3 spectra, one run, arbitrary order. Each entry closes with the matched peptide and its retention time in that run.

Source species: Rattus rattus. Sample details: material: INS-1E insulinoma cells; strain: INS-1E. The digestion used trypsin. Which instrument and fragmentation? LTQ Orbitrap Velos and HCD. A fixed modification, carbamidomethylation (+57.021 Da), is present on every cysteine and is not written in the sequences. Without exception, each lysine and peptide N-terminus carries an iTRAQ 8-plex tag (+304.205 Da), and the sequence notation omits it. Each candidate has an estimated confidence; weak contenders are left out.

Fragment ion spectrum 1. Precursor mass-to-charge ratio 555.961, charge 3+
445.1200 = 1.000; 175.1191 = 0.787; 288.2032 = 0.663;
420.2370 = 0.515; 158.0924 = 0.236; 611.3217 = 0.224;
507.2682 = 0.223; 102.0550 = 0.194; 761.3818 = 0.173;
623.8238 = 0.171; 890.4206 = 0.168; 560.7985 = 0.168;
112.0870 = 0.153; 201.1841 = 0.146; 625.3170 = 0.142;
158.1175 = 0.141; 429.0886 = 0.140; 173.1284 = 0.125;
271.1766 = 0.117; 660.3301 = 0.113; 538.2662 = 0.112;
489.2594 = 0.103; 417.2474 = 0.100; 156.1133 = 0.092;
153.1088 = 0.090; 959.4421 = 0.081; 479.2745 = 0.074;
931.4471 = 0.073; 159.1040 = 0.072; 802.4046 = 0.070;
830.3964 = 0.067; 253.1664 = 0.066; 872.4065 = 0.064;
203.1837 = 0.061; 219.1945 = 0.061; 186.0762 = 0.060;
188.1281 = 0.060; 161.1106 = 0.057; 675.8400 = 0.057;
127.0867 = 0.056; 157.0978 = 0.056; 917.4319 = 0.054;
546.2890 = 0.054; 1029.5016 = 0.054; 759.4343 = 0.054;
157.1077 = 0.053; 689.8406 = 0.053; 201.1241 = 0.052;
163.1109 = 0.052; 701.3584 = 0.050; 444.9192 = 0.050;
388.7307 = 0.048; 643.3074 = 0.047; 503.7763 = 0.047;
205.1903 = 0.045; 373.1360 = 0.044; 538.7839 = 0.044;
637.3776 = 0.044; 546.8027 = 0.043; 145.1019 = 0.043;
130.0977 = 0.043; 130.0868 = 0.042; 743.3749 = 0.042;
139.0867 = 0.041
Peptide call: DSLRETNEELR
ID confidence: 99%
Not ruled out: nothing close
Assigned peaks:
  102.06 immonium E
  112.09 immonium R-NH3
  157.11 y_1-H2O
  158.09 y_1-NH3
  173.13 int. SL-CO
  175.12 y_1
  201.12 int. SL
  271.18 y_2-NH3
  288.20 y_2
  373.14 int. NEE
  388.73 b_4 2+
  417.25 y_3
  420.24 b_1
  479.27 a_2
  489.26 b_2-H2O
  503.78 b_6 2+
  507.27 b_2
  546.29 y_4
  560.80 b_7 2+
  623.82 y_10 2+
  625.32 b_8 2+
  643.31 y_5-NH3
  660.33 y_5
  689.84 b_9 2+
  743.37 y_6-H2O
  759.43 b_4-NH3
  761.38 y_6
  872.41 y_7-H2O
  890.42 y_7
  1029.50 y_8-NH3
Retention time: 22.3 min

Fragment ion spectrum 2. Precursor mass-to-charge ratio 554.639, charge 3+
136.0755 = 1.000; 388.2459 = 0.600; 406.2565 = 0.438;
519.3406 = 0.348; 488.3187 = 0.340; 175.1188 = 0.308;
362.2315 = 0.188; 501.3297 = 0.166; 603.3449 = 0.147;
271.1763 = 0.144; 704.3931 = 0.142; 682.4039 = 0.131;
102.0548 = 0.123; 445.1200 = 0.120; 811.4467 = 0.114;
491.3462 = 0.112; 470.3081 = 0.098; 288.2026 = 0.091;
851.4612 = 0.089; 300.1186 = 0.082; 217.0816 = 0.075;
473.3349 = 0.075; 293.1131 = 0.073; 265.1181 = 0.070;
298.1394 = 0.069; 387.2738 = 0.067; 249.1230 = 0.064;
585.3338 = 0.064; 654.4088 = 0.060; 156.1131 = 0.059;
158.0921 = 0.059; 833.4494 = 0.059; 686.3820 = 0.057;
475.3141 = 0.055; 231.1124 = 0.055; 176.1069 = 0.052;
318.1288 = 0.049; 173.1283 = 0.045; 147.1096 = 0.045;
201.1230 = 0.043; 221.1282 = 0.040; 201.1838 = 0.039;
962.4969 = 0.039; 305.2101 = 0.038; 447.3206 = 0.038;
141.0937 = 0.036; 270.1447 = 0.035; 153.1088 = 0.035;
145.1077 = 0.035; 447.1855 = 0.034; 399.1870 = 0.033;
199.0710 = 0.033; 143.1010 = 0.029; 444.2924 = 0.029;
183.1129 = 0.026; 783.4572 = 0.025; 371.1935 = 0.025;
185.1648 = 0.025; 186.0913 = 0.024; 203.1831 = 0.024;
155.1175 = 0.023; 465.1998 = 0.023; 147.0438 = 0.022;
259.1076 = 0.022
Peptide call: TIYEFTDTVIR
ID confidence: 99%
Not ruled out: nothing close
Assigned peaks:
  102.05 immonium E
  136.08 immonium Y
  158.09 y_1-NH3
  173.13 int. TV-CO
  175.12 y_1
  183.11 int. TV-H2O
  199.07 int. TD-H2O
  201.12 int. TV
  217.08 int. TD
  221.13 int. FT-CO
  231.11 int. FT-H2O
  249.12 int. FT
  265.12 int. YE-CO
  271.18 y_2-NH3
  288.20 y_2
  293.11 int. YE
  300.12 int. TDT-H2O
  305.21 tag ion
  318.13 int. TDT
  387.27 y_3
  406.26 b_1
  465.20 int. FTDT
  470.31 y_4-H2O
  488.32 y_4
  491.35 a_2
  501.33 b_2-H2O
  519.34 b_2
  585.33 y_5-H2O
  603.34 y_5
  654.41 a_3
  682.40 b_3
  686.38 y_6-H2O
  704.39 y_6
  783.46 a_4
  811.45 b_4
  833.45 y_7-H2O
  851.46 y_7
  962.50 y_8-H2O
Retention time: 73.7 min

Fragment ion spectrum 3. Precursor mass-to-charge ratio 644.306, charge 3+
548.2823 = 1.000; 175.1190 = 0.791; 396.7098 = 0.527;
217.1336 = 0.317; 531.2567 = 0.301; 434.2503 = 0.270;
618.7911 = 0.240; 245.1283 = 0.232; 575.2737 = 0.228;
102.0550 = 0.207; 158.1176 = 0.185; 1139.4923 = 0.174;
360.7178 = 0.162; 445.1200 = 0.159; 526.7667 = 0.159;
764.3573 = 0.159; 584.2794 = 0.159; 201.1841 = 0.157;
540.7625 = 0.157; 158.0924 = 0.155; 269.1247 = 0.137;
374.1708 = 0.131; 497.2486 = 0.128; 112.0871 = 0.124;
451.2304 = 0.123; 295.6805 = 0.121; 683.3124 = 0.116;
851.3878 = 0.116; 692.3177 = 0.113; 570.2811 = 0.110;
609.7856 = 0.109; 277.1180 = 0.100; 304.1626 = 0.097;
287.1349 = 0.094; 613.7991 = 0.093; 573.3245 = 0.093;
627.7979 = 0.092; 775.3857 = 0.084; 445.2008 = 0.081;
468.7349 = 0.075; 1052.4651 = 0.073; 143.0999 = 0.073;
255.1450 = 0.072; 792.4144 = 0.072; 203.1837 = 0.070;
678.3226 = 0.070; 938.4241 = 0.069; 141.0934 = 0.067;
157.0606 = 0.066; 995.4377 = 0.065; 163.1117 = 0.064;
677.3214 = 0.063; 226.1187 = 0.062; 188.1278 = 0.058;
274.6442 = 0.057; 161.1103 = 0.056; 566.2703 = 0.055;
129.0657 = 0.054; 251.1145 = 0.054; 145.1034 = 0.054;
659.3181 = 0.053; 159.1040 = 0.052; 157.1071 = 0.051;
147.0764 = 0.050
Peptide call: ERSDSGGSSSEPFER
ID confidence: 99%
Not ruled out: nothing close
Assigned peaks:
  102.06 immonium E
  112.09 immonium R-NH3
  157.11 y_1-H2O
  158.09 y_1-NH3
  175.12 y_1
  217.13 int. PF-CO
  226.12 y_3 2+
  245.13 int. PF
  274.64 y_4 2+
  277.12 int. FE
  287.13 y_2-NH3
  295.68 b_2 2+
  304.16 y_2
  374.17 y_6-NH3 2+
  396.71 b_4 2+
  434.25 b_1
  451.23 y_3
  468.73 b_6 2+
  497.25 b_7 2+
  531.26 y_4-NH3
  540.76 b_8 2+
  548.28 y_4
  573.32 b_2-NH3
  575.27 b_9-H2O 2+
  584.28 b_9 2+
  618.79 b_10-H2O 2+
  627.80 b_10 2+
  659.32 y_5-H2O
  677.32 y_5
  683.31 b_11-H2O 2+
  692.32 b_11 2+
  764.36 y_6
  775.39 b_4-NH3
  792.41 b_4
  851.39 y_7
  938.42 y_8
  995.44 y_9
  1052.47 y_10
  1139.49 y_11
Retention time: 12.9 min